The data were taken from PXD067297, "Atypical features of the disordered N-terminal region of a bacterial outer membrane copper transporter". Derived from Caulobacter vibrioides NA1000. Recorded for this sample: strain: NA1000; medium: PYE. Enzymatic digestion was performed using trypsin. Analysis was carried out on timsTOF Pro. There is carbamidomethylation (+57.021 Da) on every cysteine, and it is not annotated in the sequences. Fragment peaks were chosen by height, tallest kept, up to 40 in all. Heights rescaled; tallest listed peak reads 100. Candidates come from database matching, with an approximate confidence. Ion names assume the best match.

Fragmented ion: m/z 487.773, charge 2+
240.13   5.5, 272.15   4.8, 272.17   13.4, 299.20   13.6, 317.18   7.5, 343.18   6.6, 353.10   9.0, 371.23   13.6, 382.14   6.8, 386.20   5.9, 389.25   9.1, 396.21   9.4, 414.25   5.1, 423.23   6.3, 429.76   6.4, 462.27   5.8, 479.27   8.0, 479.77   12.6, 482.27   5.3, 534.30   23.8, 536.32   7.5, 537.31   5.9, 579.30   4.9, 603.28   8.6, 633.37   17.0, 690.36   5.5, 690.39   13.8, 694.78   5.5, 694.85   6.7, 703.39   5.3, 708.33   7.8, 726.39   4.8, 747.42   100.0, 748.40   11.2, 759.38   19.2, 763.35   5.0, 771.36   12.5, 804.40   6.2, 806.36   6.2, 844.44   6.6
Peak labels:
m/z 272.17: y2 +PR
m/z 371.23: y3 +V
m/z 534.30: y4 +Y
m/z 633.37: y5 +V
m/z 317.18: y5++
m/z 690.39: y6 +G
m/z 747.42: y7 +G
m/z 423.23: b6-H2O
m/z 479.27: precursor-NH3++
ID: GGIGGVYVPR (99%)
Bond coverage: 6 of 9
From protein: Methylenetetrahydrofolate reductase (CCNA_02224, A0A0H3C9A8)
Organism: Caulobacter vibrioides
Measured neutral mass: 973.531 Da
Specificity: one end was not made by the enzyme
Order taken from the database: G1-I3, P9-R10